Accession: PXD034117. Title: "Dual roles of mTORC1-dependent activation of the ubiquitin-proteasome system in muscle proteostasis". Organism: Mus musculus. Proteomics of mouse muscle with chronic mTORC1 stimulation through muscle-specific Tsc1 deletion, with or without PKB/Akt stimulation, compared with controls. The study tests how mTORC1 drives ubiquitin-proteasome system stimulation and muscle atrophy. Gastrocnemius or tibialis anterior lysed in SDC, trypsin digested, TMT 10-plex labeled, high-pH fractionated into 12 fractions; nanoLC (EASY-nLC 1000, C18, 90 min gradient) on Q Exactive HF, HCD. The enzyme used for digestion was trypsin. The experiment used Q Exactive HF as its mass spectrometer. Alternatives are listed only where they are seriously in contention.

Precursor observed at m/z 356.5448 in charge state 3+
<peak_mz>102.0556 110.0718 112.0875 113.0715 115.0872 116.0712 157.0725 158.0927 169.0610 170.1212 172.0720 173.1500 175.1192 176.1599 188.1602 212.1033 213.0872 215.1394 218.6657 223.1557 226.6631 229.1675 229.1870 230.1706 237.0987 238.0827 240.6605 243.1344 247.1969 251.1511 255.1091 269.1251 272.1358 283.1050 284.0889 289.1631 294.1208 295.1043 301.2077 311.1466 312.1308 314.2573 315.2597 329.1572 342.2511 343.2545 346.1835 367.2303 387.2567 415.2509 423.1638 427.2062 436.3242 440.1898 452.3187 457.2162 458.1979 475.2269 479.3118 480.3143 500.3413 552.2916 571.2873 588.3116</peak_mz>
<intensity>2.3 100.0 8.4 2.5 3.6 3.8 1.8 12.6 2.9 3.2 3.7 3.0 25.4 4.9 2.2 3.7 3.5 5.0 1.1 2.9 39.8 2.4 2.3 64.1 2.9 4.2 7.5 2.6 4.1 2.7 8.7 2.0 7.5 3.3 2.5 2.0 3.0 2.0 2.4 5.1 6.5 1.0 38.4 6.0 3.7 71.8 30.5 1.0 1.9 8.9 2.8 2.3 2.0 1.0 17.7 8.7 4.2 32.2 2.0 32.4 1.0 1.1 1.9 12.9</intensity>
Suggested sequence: (+229.16)-LHLEGNR
Match confidence: 75%
Other possibilities: (+229.16)-IHLEGNR, 25%
I/L variants: identical fragment masses.
Observed mass: 1066.613 Da
Peak labels, assuming the first: 102.0556 imm. E, 110.0718 imm. H, 112.0875 imm. R-NH3, 158.0927 y1-NH3, 172.0720 internal-GN, 175.1192 y1, 215.1394 internal-LE-CO, 223.1557 internal-HL-CO, 230.1706 intact tag, 240.6605 b2++, 243.1344 internal-LE, 251.1511 internal-HL, 272.1358 y2-NH3, 289.1631 y2, 315.2597 a1, 329.1572 y3-NH3, 343.2545 b1, 346.1835 y3, 452.3187 a2, 457.2162 y4-H2O, 458.1979 y4-NH3, 475.2269 y4, 480.3143 b2, 571.2873 y5-NH3, 588.3116 y5